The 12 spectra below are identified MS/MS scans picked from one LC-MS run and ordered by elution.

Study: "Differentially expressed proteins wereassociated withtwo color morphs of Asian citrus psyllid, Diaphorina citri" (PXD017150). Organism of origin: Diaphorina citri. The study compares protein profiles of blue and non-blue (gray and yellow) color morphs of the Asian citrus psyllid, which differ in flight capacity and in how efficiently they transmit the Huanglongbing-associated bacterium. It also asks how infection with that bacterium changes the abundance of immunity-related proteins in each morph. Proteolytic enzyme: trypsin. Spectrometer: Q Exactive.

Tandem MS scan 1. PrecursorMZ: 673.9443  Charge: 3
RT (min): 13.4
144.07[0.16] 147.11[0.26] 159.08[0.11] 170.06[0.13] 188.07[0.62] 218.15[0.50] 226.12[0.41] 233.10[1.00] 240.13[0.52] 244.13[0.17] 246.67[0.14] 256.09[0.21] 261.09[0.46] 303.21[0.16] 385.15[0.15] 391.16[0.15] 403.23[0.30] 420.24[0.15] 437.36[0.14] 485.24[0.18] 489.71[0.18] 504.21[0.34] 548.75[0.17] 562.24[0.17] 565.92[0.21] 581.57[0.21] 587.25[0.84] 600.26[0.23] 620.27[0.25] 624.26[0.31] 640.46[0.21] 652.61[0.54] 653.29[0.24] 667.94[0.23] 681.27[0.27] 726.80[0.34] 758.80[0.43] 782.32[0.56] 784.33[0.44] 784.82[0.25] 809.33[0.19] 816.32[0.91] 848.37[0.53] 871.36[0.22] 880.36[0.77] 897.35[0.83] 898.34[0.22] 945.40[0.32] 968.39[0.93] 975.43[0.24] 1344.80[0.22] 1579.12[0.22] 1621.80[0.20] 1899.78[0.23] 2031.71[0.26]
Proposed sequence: MEKDSAM(ox)DKADTC(mmts)EGQAK
Est. probability: 0.99
Modifications: oxidation on M7 and methylthio (MMTS) blocking on C13
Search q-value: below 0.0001
Matched peaks:
- y1, 147.11
- internal-SA, 159.08
- y2, 218.15
- a2, 233.10
- internal-KD, 244.13
- b2, 261.09
- y4, 403.23
- b4, 504.21
- y10^2, 548.75
- b10^2, 562.24
- y16^3, 587.25
- p-CH4SO^3, 652.61
- p-H2O^3, 667.94
- y6, 681.27
- y14^2, 758.80
- y7, 782.32
- y15-CH4SO^2, 784.33
- b7, 809.33
- y15^2, 816.32
- y16-CH4SO^2, 848.37
- y16-H2O^2, 871.36
- y16^2, 880.36
- y8, 897.35
- y9, 968.39

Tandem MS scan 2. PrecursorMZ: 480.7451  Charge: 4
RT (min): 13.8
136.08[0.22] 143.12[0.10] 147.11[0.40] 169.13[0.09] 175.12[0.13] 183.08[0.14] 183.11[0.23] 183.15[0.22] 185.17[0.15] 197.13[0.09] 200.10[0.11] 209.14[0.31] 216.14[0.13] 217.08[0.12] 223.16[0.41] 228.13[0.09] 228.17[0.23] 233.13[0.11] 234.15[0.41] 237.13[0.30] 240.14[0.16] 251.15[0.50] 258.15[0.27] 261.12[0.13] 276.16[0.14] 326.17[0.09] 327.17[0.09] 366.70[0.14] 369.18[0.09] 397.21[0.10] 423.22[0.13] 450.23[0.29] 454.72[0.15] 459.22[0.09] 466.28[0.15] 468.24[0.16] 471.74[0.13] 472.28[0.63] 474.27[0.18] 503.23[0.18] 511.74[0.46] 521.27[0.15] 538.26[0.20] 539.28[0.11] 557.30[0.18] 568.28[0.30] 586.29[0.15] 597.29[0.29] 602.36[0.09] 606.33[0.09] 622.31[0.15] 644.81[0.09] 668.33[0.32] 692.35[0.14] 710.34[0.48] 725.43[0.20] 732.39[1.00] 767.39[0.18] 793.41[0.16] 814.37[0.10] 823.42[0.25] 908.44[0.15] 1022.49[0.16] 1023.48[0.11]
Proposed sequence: EVKEEAVINDTNKSESK
Est. probability: 0.98
Modifications: none
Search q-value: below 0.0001
Matched peaks:
- y1, 147.11
- y2-H2O, 216.14
- y2, 234.15
- y7^2, 397.21
- y8^2, 454.72
- internal-DTNK, 459.22
- b4-H2O, 468.24
- y9-NH3^2, 503.23
- y9^2, 511.74
- y10^2, 568.28
- b5-H2O, 597.29
- y12-NH3^2, 644.81
- b6-H2O, 668.33
- y6, 692.35
- b7-H2O, 767.39
- y7, 793.41
- y8, 908.44
- y9, 1022.49
Probable co-eluting peptide: HLTGEFEK [z=2] - b2 251.15, y2 276.16, y3 423.22, b5 538.26, y6 710.34, y7 823.42

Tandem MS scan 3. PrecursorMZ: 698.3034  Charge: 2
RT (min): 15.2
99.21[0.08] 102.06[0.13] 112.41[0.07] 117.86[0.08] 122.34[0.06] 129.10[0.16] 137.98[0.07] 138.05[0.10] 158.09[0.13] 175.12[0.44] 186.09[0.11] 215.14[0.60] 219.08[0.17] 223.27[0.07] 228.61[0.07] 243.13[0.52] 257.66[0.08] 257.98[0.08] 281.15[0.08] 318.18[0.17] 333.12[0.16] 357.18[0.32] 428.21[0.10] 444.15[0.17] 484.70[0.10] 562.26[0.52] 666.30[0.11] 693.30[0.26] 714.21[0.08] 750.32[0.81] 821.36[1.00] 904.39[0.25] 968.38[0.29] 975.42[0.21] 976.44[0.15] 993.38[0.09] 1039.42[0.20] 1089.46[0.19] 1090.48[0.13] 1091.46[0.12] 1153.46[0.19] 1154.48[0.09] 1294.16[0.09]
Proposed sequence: LENAM(ox)AGMGTNDR
Est. probability: 0.99
Modifications: oxidation on M5
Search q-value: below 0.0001
Matched peaks:
- immonium E, 102.06
- y1-NH3, 158.09
- y1, 175.12
- internal-NA, 186.09
- a2, 215.14
- internal-AM(ox), 219.08
- b2, 243.13
- internal-NAM(ox), 333.12
- b3, 357.18
- b4, 428.21
- y9^2, 484.70
- y5, 562.26
- p-CH4SO^2, 666.30
- y6, 693.30
- y7, 750.32
- y8, 821.36
- y9-CH4SO, 904.39
- y9, 968.38
- y10, 1039.42
- y11, 1153.46

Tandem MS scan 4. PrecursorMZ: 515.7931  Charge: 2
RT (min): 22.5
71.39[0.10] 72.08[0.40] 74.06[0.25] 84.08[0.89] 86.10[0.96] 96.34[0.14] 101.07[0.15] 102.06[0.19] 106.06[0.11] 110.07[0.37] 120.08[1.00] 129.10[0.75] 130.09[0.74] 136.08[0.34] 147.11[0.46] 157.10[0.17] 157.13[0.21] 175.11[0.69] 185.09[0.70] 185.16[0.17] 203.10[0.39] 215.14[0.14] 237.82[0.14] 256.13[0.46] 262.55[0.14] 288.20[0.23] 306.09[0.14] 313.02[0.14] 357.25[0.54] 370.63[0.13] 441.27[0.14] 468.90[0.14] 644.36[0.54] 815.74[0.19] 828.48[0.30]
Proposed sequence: TTAISAEPLK
Est. probability: 0.90
Modifications: none
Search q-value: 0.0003
Matched peaks:
- a1, 74.06
- immonium K-NH3, 84.08
- immonium L/I, 86.10
- immonium E, 102.06
- y1-H2O, 129.10
- y1-NH3, 130.09
- y1, 147.11
- a2, 175.11
- b2-H2O, 185.09
- b2, 203.10
- b3-H2O, 256.13
- y3, 357.25
- y6, 644.36
- y8, 828.48

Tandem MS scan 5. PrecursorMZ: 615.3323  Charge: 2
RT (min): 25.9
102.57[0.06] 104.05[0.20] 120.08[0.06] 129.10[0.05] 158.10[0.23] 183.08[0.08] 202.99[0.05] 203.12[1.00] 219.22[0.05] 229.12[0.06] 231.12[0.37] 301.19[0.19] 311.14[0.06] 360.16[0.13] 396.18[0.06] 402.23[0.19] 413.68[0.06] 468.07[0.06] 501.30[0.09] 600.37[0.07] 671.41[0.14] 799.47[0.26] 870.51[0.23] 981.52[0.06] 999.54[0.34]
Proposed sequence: MVEAGAAVVTGPK
Est. probability: 0.99
Modifications: none
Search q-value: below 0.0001
Matched peaks:
- immonium M, 104.05
- y1-H2O, 129.10
- a2, 203.12
- internal-VE, 229.12
- b2, 231.12
- y3, 301.19
- b3, 360.16
- y4, 402.23
- y5, 501.30
- y6, 600.37
- y7, 671.41
- y9, 799.47
- y10, 870.51
- y11, 999.54

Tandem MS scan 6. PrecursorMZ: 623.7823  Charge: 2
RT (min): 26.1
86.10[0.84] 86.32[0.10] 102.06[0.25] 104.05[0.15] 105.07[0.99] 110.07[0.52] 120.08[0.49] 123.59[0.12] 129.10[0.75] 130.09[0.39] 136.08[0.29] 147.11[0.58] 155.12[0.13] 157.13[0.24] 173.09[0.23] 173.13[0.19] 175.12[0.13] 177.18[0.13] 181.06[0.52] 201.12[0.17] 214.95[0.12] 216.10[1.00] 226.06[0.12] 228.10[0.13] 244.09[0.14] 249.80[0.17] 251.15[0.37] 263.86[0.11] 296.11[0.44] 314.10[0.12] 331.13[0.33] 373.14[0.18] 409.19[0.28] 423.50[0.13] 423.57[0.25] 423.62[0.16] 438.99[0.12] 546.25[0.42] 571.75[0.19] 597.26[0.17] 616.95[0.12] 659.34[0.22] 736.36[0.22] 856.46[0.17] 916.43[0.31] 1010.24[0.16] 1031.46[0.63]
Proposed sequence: SQDEQLHLC(mmts)K
Est. probability: 0.99
Modifications: methylthio (MMTS) blocking on C9
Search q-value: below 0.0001
Matched peaks:
- immonium L/I, 86.10
- immonium E, 102.06
- immonium H, 110.07
- y1-H2O, 129.10
- y1-NH3, 130.09
- y1, 147.11
- b2, 216.10
- internal-QD, 244.09
- internal-LH, 251.15
- y2, 296.11
- b3-NH3, 314.10
- b3, 331.13
- internal-QDE, 373.14
- y3, 409.19
- y4, 546.25
- y9-NH3^2, 571.75
- y5, 659.34
- y7, 916.43
- y8, 1031.46

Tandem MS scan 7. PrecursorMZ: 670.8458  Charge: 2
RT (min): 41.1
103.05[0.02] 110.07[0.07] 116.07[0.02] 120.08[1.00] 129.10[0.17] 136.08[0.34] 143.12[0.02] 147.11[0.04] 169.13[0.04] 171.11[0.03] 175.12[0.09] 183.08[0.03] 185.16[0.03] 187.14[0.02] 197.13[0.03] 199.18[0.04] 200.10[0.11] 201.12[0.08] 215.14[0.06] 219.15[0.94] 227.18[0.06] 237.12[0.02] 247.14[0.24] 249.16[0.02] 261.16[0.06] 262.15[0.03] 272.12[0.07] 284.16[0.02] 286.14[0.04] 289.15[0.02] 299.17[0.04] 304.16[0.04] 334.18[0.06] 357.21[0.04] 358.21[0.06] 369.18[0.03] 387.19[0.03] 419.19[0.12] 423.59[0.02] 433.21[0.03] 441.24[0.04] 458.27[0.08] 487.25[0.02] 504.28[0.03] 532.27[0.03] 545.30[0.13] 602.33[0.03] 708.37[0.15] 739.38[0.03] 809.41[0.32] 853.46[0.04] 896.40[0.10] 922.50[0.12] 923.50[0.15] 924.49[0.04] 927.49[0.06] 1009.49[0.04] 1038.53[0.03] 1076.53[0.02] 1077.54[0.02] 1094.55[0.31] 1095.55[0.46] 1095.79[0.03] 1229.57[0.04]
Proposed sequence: FVGDITYSPVSR
Est. probability: 0.99
Modifications: none
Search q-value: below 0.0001
Matched peaks:
- immonium F, 120.08
- immonium Y, 136.08
- internal-PV-CO, 169.13
- y1, 175.12
- internal-IT-CO, 187.14
- internal-PV, 197.13
- internal-IT, 215.14
- a2, 219.15
- b2, 247.14
- y2, 262.15
- internal-VGD, 272.12
- internal-SPV, 284.16
- internal-GDI, 286.14
- b3, 304.16
- b4, 419.19
- y4-NH3, 441.24
- y4, 458.27
- a5, 504.28
- b5, 532.27
- y5, 545.30
- y6, 708.37
- y7, 809.41
- y8, 922.50
- y10-H2O, 1076.53
- y10-H2O+i, 1077.54
- y10, 1094.55

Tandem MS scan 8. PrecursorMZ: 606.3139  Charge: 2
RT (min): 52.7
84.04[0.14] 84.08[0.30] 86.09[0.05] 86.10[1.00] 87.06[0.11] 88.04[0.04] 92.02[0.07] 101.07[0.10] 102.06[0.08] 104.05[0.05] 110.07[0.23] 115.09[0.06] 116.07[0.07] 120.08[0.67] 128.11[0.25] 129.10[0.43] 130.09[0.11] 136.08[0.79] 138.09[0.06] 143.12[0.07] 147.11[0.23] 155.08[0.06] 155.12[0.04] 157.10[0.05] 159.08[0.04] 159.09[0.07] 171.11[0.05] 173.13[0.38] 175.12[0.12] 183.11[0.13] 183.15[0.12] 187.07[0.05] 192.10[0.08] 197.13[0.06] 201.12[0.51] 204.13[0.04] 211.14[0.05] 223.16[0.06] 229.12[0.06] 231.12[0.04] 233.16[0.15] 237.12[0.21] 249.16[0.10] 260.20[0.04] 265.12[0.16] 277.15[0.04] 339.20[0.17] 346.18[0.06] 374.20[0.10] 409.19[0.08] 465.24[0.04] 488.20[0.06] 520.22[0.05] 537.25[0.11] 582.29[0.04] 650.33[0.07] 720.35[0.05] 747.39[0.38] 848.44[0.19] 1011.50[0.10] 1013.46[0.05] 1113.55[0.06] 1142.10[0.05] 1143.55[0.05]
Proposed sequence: VTYTPLQC(mmts)LK
Est. probability: 0.99
Modifications: methylthio (MMTS) blocking on C8
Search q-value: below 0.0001
Matched peaks:
- immonium Q-NH3, 84.04
- immonium K-NH3, 84.08
- immonium L/I, 86.10
- immonium Q, 101.07
- y1-H2O, 129.10
- y1-NH3, 130.09
- immonium Y, 136.08
- y1, 147.11
- a2, 173.13
- b2-H2O, 183.11
- internal-PL-CO, 183.15
- b2, 201.12
- internal-PL, 211.14
- internal-TY-CO, 237.12
- y2, 260.20
- internal-TY, 265.12
- internal-PLQ, 339.20
- b3-H2O, 346.18
- y6^2, 374.20
- y3, 409.19
- b4, 465.24
- internal-PLQC(mmts), 488.20
- y4-NH3, 520.22
- y4, 537.25
- y5, 650.33
- y6, 747.39
- y7, 848.44
- y8, 1011.50

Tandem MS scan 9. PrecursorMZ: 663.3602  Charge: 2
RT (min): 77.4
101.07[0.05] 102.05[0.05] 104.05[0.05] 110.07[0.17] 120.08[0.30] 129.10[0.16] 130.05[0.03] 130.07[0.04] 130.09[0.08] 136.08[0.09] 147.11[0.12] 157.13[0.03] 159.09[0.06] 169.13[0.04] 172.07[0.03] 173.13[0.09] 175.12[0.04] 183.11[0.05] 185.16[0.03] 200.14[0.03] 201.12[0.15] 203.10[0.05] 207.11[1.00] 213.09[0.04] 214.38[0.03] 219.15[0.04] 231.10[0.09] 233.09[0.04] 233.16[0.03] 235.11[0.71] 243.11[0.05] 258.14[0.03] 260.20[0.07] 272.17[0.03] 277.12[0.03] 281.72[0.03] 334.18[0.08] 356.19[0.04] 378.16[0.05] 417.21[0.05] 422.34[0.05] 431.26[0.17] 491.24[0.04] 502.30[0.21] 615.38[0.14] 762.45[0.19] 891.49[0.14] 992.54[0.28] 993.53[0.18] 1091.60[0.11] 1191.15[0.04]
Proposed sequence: SFVTEFLAGNLK
Est. probability: 0.99
Modifications: none
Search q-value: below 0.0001
Matched peaks:
- immonium E, 102.05
- immonium F, 120.08
- y1-H2O, 129.10
- y1-NH3, 130.09
- y1, 147.11
- internal-GN, 172.07
- internal-VT-CO, 173.13
- internal-VT-H2O, 183.11
- internal-VT, 201.12
- internal-TE-CO, 203.10
- a2, 207.11
- internal-TE-H2O, 213.09
- internal-TE, 231.10
- b2, 235.11
- internal-AGN, 243.11
- y2, 260.20
- internal-EF, 277.12
- b3, 334.18
- internal-LAGN, 356.19
- internal-TEF, 378.16
- b4-H2O, 417.21
- y4, 431.26
- y5, 502.30
- y6, 615.38
- y7, 762.45
- y8, 891.49
- y9, 992.54
- y10, 1091.60

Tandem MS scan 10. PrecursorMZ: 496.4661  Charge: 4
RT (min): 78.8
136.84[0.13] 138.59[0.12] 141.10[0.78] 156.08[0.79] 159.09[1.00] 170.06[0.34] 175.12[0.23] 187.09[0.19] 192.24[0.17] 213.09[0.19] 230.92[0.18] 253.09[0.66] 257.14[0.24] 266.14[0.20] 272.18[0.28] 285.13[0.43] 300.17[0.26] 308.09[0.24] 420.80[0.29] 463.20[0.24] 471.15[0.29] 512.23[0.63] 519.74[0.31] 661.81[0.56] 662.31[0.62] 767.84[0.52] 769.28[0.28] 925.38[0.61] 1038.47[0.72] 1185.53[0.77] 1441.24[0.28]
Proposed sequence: IWC(mmts)PDHFLC(mmts)VRPQC(mmts)K
Est. probability: 0.90
Modifications: methylthio (MMTS) blocking on C3, methylthio (MMTS) blocking on C9 and methylthio (MMTS) blocking on C14
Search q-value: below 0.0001
Matched peaks:
- immonium W, 159.09
- internal-PD, 213.09
- internal-DH, 253.09
- internal-HF-CO, 257.14
- a2, 272.18
- internal-HF, 285.13
- b2, 300.17
- y7^2, 463.20
- y12^3, 512.23
- y8^2, 519.74
- y10^2, 661.81
- y10^2+i, 662.31
- y12^2, 767.84
- y7, 925.38
- y8, 1038.47
- y9, 1185.53

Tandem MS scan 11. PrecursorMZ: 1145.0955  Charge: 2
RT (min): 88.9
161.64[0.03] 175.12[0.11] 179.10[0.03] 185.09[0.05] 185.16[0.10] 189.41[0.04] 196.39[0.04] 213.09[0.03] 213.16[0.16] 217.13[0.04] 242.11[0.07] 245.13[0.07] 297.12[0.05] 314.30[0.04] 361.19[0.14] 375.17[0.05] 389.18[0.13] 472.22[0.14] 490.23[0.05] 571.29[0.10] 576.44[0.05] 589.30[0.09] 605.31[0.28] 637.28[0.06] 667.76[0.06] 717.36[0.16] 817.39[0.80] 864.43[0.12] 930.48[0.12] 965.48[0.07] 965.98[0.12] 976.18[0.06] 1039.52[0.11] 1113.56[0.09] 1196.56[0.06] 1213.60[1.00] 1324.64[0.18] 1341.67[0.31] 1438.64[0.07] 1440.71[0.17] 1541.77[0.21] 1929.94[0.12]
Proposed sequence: LVFPSGFTVQPWIPDMLGER
Est. probability: 0.99
Modifications: none
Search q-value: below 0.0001
Matched peaks:
- y1, 175.12
- internal-PS, 185.09
- a2, 185.16
- internal-PD, 213.09
- b2, 213.16
- internal-FP-CO, 217.13
- internal-PSG, 242.11
- internal-FP, 245.13
- y3, 361.19
- internal-FPSG, 389.18
- internal-PSGFT, 490.23
- internal-PSGFTV, 589.30
- y5, 605.31
- y7, 817.39
- y15-H2O^2, 864.43
- y8, 930.48
- y17^2, 965.48
- y17^2+i, 965.98
- y10-NH3, 1196.56
- y10, 1213.60
- y11-NH3, 1324.64
- y11, 1341.67
- y12, 1440.71
- y13, 1541.77
- y17, 1929.94

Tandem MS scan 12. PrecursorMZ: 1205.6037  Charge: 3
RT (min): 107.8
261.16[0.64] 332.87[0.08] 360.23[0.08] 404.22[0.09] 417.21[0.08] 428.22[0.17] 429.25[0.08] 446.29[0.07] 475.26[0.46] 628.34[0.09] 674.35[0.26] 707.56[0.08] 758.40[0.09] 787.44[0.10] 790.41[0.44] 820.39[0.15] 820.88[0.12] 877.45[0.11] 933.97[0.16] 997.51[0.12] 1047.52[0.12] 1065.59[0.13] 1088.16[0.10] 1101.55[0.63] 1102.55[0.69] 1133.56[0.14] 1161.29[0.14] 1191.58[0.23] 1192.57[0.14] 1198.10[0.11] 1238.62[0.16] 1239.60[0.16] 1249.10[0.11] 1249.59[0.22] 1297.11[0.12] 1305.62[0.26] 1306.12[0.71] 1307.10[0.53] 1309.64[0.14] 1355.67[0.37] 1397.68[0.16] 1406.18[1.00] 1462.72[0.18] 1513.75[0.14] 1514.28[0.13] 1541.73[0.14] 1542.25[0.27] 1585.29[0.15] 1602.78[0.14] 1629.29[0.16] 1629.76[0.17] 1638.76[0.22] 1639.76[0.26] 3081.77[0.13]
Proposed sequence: IFVSSGTITVNDDSSVQIIAEEAHPVDSLDASAAR
Est. probability: 0.90
Modifications: none
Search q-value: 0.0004
Matched peaks:
- b2, 261.16
- b3, 360.23
- y4, 404.22
- b4-H2O, 429.25
- y5, 475.26
- b7-H2O, 674.35
- b8-H2O, 787.44
- y8, 790.41
- y11, 1101.55
- y11+i, 1102.55
- y22^2, 1133.56
- y12, 1238.62
- y24-H2O^2, 1239.60
- b24-NH3^2, 1249.10
- y25-NH3^2, 1297.11
- y25^2, 1305.62
- b25^2, 1306.12
- y13, 1309.64
- b26^2, 1355.67
- y16, 1638.76
- y16+i, 1639.76